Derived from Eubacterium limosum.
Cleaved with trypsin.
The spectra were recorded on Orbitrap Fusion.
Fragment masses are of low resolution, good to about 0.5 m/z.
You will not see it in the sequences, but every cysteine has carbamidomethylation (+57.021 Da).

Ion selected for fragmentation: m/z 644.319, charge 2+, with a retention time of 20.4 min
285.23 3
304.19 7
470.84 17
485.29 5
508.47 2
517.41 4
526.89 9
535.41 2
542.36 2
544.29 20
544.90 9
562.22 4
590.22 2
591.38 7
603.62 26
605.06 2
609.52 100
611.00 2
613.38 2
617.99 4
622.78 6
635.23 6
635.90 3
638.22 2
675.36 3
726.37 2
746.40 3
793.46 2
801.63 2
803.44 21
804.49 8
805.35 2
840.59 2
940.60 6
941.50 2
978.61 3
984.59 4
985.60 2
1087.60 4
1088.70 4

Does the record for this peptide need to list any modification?
No.

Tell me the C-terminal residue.
The residue is arginine (R).

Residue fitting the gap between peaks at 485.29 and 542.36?
Taking the difference yields 57.07, in agreement with glycine (G), residue mass 57.02.

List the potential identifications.
TVFHGAIEEER (very strong)

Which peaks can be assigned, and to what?
304.19 [y(2)]; 470.84 [y(8)^2]; 485.29 [b(4)]; 542.36 [b(5)]; 544.29 [y(4)-H2O or y(9)^2]; 562.22 [y(4)]; 613.38 [b(6)]; 675.36 [y(5)]; 726.37 [b(7)]; 746.40 [y(6)]; 803.44 [y(7)]; 804.49 [y(7)+i]; 940.60 [y(8)]; 941.50 [y(8)+i]; 984.59 [b(9)]; 985.60 [b(9)+i]; 1087.60 [y(9)]; 1088.70 [y(9)+i]